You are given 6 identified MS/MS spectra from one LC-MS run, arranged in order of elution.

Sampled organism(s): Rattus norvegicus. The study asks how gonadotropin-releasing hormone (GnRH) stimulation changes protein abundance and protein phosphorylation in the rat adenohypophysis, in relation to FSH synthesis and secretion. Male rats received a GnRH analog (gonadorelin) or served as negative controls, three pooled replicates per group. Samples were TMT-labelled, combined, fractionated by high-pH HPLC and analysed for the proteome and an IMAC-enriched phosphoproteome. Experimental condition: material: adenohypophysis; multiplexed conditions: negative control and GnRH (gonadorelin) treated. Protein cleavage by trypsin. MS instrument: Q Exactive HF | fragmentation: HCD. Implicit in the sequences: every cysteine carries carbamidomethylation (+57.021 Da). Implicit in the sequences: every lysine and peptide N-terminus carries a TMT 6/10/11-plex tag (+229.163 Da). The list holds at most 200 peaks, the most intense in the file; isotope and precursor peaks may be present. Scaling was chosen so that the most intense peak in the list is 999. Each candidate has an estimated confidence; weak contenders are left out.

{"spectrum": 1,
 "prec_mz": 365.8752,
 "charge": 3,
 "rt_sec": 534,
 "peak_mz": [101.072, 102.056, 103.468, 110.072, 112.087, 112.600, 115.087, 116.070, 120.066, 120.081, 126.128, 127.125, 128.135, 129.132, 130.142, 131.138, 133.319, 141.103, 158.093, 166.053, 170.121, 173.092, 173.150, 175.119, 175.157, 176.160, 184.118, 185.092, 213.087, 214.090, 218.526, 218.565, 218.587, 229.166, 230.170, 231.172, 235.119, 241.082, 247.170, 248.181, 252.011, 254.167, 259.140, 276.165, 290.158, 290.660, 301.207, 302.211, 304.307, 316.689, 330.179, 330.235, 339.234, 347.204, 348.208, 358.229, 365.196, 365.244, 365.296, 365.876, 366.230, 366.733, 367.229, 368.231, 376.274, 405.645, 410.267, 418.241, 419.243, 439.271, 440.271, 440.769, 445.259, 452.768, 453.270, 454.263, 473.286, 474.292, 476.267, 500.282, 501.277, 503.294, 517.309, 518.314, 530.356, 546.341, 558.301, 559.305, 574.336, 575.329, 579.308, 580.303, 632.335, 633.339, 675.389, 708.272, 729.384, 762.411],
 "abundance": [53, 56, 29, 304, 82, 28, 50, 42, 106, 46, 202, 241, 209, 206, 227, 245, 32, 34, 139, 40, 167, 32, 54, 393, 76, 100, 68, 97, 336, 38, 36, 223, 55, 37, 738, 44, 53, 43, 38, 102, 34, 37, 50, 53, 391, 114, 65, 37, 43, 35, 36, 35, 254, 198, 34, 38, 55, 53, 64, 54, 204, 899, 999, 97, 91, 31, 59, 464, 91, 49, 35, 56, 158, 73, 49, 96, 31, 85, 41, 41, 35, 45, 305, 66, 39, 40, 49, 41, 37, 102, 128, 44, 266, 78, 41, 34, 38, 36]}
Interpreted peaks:
175.119	y1 +R
276.165	y2 +T
347.204	y3 +A
418.241	y4 +A
517.309	y5 +V
632.335	y6 +D
729.384	y7 +P
184.118	b1++ +H
579.308	b3 +PD
290.158	b3++
158.093	y1-NH3
259.140	y2-NH3
330.179	y3-NH3
500.282	y5-NH3
339.234	a1
365.876	p+++
173.092	int AT
185.092	int PD-CO
213.087	int PD
110.072	imm. H
112.087	imm. R-NH3
230.170	tag ion
126.128	reporter ion
127.125	reporter ion
128.135	reporter ion
129.132	reporter ion
130.142	reporter ion
131.138	reporter ion
214.090	int PD 13C
231.172	tag ion 13C
290.660	b3++ 13C
348.208	y3 13C
419.243	y4 13C
518.314	y5 13C
633.339	y6 13C
Peptide matches:
1) HPDVAATR [secure, 99%]
PTMs: only the fixed ones
Bond coverage: 7 of 7
Order not shown by the fragments: none

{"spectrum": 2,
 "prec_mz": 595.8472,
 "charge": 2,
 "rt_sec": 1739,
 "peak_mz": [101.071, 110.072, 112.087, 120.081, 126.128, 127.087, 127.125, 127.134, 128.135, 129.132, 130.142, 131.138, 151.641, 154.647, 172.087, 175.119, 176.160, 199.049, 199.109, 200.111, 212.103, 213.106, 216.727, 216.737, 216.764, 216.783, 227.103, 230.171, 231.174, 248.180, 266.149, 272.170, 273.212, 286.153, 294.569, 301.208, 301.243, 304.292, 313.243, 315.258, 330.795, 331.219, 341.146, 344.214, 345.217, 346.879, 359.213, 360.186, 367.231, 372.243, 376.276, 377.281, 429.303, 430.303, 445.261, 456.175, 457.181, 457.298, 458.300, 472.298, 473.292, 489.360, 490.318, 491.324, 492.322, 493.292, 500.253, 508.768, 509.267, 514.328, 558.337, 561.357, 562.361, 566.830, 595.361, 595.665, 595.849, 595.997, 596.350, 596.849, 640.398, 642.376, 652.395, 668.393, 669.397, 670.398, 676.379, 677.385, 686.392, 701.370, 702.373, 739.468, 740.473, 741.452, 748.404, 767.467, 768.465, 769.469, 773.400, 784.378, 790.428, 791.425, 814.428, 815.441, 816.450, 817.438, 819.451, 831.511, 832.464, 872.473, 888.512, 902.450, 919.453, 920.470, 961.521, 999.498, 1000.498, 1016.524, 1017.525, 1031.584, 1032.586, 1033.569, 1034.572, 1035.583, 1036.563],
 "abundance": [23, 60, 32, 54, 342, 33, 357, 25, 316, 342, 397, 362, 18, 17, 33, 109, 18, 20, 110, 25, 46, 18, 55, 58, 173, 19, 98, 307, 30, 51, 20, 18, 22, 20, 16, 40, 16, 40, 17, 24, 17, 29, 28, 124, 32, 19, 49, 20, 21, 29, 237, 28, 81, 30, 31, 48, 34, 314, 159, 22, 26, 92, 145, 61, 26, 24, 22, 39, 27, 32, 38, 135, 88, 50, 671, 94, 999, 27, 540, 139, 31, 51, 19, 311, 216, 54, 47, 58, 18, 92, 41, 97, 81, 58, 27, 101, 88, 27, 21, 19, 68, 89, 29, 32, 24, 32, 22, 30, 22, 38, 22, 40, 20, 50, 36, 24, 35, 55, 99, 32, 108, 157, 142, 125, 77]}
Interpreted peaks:
175.119	y1 +R
677.385	y7
748.404	y8 +A
819.451	y9 +A
301.208	b1 +A
372.243	b2 +A
514.328	b4 +AA
642.376	b6 +AG
741.452	b7 +V
888.512	b8 +F
286.153	y3-NH3
273.212	a1
595.849	p++
112.087	imm. R-NH3
120.081	imm. F
230.171	tag ion
126.128	reporter ion
127.125	reporter ion
127.134	reporter ion
128.135	reporter ion
129.132	reporter ion
130.142	reporter ion
131.138	reporter ion
231.174	tag ion 13C
596.350	p++ 13C
596.849	p++ 13C2
Peptide matches:
1) AAAAAGVFAGR [probable, 90%]
PTMs: only the fixed ones
Bond coverage: 8 of 10
Order not shown by the fragments: A5-G6, A9-G10
Probably mixed in: NIPNVPENDANK [z=3] - y1 376.276, b2 457.298, y2 490.318, y3 561.357, b4 668.393, b5 767.467, y5 790.428, y7 1016.524

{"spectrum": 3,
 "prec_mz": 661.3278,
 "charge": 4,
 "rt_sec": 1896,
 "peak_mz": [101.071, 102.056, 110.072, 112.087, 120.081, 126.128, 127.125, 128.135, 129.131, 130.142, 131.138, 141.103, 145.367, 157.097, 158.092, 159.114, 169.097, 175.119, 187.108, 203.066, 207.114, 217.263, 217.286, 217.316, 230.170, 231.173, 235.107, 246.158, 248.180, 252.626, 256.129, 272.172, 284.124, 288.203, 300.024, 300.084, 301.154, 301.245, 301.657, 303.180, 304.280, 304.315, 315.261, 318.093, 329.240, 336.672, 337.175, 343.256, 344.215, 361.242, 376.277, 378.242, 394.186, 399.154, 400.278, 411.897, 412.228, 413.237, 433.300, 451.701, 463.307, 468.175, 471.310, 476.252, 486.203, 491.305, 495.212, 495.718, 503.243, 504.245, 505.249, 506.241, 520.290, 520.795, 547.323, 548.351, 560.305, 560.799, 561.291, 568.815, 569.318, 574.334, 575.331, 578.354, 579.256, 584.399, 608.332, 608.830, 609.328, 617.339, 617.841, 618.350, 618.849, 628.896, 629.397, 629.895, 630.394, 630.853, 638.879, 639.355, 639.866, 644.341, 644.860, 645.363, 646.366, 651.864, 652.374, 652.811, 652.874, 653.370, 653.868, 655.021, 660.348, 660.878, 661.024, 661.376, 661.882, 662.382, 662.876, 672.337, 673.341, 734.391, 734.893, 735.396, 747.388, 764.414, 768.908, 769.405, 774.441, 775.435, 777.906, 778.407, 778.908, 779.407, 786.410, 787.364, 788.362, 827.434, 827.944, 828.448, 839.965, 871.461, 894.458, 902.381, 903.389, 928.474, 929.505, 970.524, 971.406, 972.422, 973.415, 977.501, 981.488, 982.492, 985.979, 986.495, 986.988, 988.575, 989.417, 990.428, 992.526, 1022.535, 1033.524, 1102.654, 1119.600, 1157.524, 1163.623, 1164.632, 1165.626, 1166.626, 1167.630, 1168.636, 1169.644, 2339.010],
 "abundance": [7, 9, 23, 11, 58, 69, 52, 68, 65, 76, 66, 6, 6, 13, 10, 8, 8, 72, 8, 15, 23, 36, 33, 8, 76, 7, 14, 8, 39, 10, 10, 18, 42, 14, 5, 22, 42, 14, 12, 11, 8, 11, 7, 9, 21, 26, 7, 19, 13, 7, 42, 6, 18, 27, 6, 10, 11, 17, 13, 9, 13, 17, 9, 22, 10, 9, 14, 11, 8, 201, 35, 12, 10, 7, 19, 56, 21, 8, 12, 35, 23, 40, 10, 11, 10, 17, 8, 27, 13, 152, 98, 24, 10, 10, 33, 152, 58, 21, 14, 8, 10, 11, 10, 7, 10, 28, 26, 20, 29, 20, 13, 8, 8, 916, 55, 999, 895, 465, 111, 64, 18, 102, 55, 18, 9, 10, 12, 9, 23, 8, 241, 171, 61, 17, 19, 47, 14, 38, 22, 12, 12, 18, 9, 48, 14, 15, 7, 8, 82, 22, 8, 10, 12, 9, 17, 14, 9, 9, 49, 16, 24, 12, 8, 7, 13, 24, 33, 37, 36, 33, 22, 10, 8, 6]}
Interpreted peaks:
175.119	y1 +R
246.158	y2 +A
574.334	y6
786.410	y8 +PD
520.290	y10++ +PR
568.815	y11++ +P
617.339	y12++ +P
411.897	y12+++
734.391	y14++ +FS
777.906	y15++ +S
827.434	y16++ +V
928.474	y18++ +DS
985.979	y19++ +D
344.215	b2 +GG
504.245	b3 +C
672.337	b5 +PA
787.364	b6 +D
902.381	b7 +D
989.417	b8 +S
158.092	y1-NH3
336.672	y7-NH3++
1022.535	y10-NH3
1119.600	y11-NH3
560.305	y11-NH3++
608.332	y12-H2O++
608.830	y12-NH3++
768.908	y15-H2O++
971.406	b8-H2O
1157.524	b10-H2O
476.252	a3
644.341	a5
141.103	int PA-CO
159.114	int SV-CO
169.097	int PA
187.108	int SV
203.066	int DS
207.114	int SF-CO
235.107	int SF
284.124	int PAD
300.084	int DDS-H2O
318.093	int DDS
399.154	int PADD
660.348	int PPPRPD
112.087	imm. R-NH3
120.081	imm. F
230.170	tag ion
126.128	reporter ion
127.125	reporter ion
128.135	reporter ion
129.131	reporter ion
130.142	reporter ion
131.138	reporter ion
231.173	tag ion 13C
337.175	y7-NH3++ 13C
412.228	y12+++ 13C
505.249	b3 13C
520.795	y10++ 13C
569.318	y11++ 13C
609.328	y12-NH3++ 13C
617.841	y12++ 13C
673.341	b5 13C
734.893	y14++ 13C
735.396	y14++ 13C2
769.405	y15-H2O++ 13C
778.407	y15++ 13C
778.908	y15++ 13C2
779.407	y15++ 13C3
788.362	b6 13C
903.389	b7 13C
990.428	b8 13C
Peptide matches:
1) GGCPADDSVSFSPPPRPDAASVAR [secure, 99%]
PTMs: only the fixed ones
Bond coverage: 15 of 23
Order not shown by the fragments: G1-G2, P4-A5, F11-S12, P15-R16, P17-D18, A19-V22

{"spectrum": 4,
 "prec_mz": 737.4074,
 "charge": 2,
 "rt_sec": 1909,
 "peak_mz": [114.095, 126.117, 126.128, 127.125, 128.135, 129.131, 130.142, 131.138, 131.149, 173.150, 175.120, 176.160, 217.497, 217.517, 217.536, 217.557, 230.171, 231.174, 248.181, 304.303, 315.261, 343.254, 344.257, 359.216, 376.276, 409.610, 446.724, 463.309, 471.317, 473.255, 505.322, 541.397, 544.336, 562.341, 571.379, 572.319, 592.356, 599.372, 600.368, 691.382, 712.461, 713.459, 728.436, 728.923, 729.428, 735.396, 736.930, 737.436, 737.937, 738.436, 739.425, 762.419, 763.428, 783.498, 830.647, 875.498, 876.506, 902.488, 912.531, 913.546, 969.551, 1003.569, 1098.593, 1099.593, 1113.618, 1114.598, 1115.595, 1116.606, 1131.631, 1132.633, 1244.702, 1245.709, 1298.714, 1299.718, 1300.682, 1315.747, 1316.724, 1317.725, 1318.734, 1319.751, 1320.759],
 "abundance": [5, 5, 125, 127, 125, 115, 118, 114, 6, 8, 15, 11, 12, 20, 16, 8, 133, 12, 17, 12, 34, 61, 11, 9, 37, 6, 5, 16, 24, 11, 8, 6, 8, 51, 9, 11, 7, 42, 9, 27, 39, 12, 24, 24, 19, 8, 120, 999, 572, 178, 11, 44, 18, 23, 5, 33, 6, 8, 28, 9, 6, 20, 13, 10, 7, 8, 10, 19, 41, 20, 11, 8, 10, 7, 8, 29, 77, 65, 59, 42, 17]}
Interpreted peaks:
376.276	y1 +K
463.309	y2 +S
592.356	y3 +E
739.425	y4 +F
902.488	y5 +Y
1115.595	y7 +NV
359.216	b1 +E
473.255	b2 +N
572.319	b3 +V
735.396	b4 +Y
1098.593	y7-NH3
544.336	a3
230.171	tag ion
126.117	reporter ion
126.128	reporter ion
127.125	reporter ion
128.135	reporter ion
129.131	reporter ion
130.142	reporter ion
131.138	reporter ion
131.149	reporter ion
231.174	tag ion 13C
1099.593	y7-NH3 13C
Peptide matches:
1) ENVYFESK [probable, 90%]
PTMs: only the fixed ones
Bond coverage: 7 of 7
Order not shown by the fragments: none
Probably mixed in: IQQIAEGEK [z=2] - b2 471.317, y2 505.322, y3 562.341, b3 599.372, y4 691.382, b4 712.461, y5 762.419, b5 783.498, y7 1003.569, y8 1131.631

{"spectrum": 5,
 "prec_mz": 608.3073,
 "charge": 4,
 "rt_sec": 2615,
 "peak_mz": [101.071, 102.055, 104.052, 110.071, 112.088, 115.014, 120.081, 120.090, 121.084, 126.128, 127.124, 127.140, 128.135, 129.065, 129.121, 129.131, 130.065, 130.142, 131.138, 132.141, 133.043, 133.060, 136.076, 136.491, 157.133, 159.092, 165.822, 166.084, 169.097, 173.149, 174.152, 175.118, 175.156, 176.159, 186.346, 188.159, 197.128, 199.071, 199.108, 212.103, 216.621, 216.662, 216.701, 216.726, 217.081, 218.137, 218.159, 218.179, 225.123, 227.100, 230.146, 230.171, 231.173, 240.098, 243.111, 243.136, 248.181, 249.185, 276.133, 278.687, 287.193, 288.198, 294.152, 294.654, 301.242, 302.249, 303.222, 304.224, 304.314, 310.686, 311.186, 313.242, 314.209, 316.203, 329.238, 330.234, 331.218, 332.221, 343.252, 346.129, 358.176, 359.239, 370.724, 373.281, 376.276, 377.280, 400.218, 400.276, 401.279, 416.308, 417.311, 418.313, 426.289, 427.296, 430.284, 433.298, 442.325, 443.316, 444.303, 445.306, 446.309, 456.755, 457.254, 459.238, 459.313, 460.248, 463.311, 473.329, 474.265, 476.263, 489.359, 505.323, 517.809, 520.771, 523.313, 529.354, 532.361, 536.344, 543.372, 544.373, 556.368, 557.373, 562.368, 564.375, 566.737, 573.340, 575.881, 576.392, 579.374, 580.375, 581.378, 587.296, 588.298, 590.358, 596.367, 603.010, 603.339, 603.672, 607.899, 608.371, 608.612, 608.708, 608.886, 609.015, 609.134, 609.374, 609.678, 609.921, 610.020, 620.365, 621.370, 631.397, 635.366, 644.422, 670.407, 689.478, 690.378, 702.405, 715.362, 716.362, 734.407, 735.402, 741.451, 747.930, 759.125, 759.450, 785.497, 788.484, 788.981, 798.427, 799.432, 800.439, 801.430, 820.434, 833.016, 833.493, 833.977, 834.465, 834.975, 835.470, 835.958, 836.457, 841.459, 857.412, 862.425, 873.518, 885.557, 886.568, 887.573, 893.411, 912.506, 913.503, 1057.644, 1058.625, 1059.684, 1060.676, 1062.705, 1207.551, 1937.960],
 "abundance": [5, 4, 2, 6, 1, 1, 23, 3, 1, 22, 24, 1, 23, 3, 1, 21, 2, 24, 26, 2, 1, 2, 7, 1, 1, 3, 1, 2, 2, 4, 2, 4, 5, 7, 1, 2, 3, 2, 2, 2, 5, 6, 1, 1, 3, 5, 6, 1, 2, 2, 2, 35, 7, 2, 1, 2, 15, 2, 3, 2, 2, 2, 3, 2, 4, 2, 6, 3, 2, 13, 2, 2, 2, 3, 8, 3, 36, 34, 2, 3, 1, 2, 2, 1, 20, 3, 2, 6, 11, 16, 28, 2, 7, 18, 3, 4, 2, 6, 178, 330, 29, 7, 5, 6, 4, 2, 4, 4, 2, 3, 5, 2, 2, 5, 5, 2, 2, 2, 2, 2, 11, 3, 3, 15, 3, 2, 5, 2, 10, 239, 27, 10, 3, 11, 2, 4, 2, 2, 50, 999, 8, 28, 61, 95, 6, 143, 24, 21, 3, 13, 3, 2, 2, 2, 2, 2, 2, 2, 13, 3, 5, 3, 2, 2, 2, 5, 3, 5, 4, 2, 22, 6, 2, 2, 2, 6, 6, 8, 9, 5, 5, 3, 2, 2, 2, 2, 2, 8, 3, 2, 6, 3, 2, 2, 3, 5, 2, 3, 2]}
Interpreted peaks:
376.276	y1 +K
523.313	y2 +M[Oxidation]
620.365	y3 +P
310.686	y3++
734.407	y4 +N
459.238	b3 +DGG
587.296	b4 +Q
715.362	b5 +Q
862.425	b6 +F
1207.551	b9 +SEE
459.313	y2-CH4SO
556.368	y3-CH4SO
278.687	y3-CH4SO++
670.407	y4-CH4SO
101.071	imm. Q
102.055	imm. E
104.052	imm. M
120.081	imm. F
230.171	tag ion
126.128	reporter ion
127.124	reporter ion
127.140	reporter ion
128.135	reporter ion
129.131	reporter ion
130.142	reporter ion
131.138	reporter ion
121.084	imm. F 13C
132.141	reporter ion 13C
231.173	tag ion 13C
311.186	y3++ 13C
377.280	y1 13C
557.373	y3-CH4SO 13C
588.298	b4 13C
621.370	y3 13C
716.362	b5 13C
Peptide matches:
1) DGGQQFSEEFQTLNPM[Oxidation]K [probable, 90%]
PTMs: oxidation on M16
Bond coverage: 9 of 16
Order not shown by the fragments: D1-G3, S7-E9, F10-L13

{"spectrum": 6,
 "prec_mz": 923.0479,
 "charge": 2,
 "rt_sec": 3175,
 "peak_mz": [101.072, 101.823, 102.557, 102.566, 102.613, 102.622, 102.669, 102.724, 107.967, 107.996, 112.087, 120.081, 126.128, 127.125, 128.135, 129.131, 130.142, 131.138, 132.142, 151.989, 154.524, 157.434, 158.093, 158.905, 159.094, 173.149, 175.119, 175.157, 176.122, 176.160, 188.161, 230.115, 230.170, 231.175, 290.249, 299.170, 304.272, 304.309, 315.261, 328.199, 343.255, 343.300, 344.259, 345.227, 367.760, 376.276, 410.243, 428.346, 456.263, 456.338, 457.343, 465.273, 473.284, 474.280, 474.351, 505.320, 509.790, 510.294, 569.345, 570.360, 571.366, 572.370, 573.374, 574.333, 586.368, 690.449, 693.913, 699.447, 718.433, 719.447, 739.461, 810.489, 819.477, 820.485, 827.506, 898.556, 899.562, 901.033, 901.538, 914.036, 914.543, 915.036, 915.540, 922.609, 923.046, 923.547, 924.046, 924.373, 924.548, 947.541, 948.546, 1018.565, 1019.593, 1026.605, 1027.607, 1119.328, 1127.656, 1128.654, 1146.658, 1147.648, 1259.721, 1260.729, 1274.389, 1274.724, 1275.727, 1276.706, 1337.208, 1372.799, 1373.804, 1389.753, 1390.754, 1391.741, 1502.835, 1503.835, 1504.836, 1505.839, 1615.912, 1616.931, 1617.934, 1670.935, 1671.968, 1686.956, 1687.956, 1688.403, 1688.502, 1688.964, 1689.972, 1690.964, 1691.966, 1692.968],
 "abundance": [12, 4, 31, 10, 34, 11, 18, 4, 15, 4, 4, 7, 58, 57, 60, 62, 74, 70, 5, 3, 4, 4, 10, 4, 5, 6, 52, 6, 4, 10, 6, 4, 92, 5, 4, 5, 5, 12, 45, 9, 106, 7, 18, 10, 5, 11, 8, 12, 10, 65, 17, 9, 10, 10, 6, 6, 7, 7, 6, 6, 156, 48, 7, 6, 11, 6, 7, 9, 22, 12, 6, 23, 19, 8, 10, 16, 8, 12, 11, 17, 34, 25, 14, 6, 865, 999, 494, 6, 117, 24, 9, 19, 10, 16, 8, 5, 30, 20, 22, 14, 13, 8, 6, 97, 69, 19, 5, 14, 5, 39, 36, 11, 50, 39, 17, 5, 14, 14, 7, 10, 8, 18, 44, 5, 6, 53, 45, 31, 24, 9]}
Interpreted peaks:
175.119	y1 +R
345.227	y3 +GL
473.284	y4 +Q
586.368	y5 +L
699.447	y6 +L
827.506	y7 +Q
898.556	y8 +A
1026.605	y9 +Q
1127.656	y10 +T
1274.724	y11 +F
1389.753	y12 +D
1502.835	y13 +L
343.255	b1 +L
456.338	b2 +L
571.366	b3 +D
718.433	b4 +F
819.477	b5 +T
947.541	b6 +Q
1018.565	b7 +A
1259.721	b9 +QL
1372.799	b10 +L
158.093	y1-NH3
328.199	y3-NH3
456.263	y4-NH3
569.345	y5-NH3
810.489	y7-NH3
315.261	a1
428.346	a2
914.036	p-H2O++
914.543	p-NH3++
923.046	p++
230.115	int TQ
299.170	int LQG
101.072	imm. Q
112.087	imm. R-NH3
120.081	imm. F
230.170	tag ion
126.128	reporter ion
127.125	reporter ion
128.135	reporter ion
129.131	reporter ion
130.142	reporter ion
131.138	reporter ion
132.142	reporter ion 13C
176.122	y1 13C
231.175	tag ion 13C
344.259	b1 13C
457.343	b2 13C
572.370	b3 13C
573.374	b3 13C2
820.485	b5 13C
899.562	y8 13C
915.036	p-NH3++ 13C
915.540	p-NH3++ 13C2
923.547	p++ 13C
924.046	p++ 13C2
924.548	p++ 13C3
948.546	b6 13C
1027.607	y9 13C
1128.654	y10 13C
1260.729	b9 13C
1275.727	y11 13C
1373.804	b10 13C
1390.754	y12 13C
1503.835	y13 13C
1504.836	y13 13C2
1505.839	y13 13C3
Peptide matches:
1) LLDFTQAQLLQGLR [secure, 99%]
PTMs: only the fixed ones
Bond coverage: 12 of 13
Order not shown by the fragments: G12-L13